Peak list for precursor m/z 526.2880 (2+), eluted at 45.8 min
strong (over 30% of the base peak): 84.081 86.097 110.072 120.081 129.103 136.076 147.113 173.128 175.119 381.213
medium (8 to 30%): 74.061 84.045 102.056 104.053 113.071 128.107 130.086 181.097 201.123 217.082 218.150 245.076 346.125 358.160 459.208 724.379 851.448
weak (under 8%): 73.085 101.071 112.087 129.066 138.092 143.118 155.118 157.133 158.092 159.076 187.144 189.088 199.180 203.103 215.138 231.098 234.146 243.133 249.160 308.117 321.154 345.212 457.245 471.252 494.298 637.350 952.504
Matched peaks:
* 147.113 = y1
* 218.150 = y2
* 381.213 = y3
* 494.298 = y4
* 851.448 = y7
* 952.504 = y8
* 201.123 = b2
* 129.103 = y1-H2O
* 130.086 = y1-NH3
* 173.128 = a2
* 346.125 = internal TDE
* 358.160 = internal DEL
* 459.208 = internal TDEL
* 74.061 = immonium T
* 84.045 = immonium E-H2O
* 84.081 = immonium K-NH3
* 86.097 = immonium L/I
* 102.056 = immonium E
* 136.076 = immonium Y
Rank 1: VTDELIYAK
Confidence: near certain, 99%
Next best: none
Mods: none
Molecular formula: C48H78N10O16
Share of listed intensity explained: 60%
Backbone bonds with an ion: 6 of 8
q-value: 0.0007
Measured neutral mass: 1050.561 Da

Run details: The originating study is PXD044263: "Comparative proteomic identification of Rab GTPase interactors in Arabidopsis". The sample is from Arabidopsis thaliana. Sample conditions: strain: Col-0; material: roots; treatment: naphthyl acetic acid; dose: 5 µM; time: 3 days after treatment (17 days growth); medium: 0.3x Murashige and Skoog, 1% sucrose, liquid; extract: anti-GFP co-immunoprecipitation of crosslinked microsomes. Protease for the digest: trypsin. What were the spectra measured on? Q Exactive.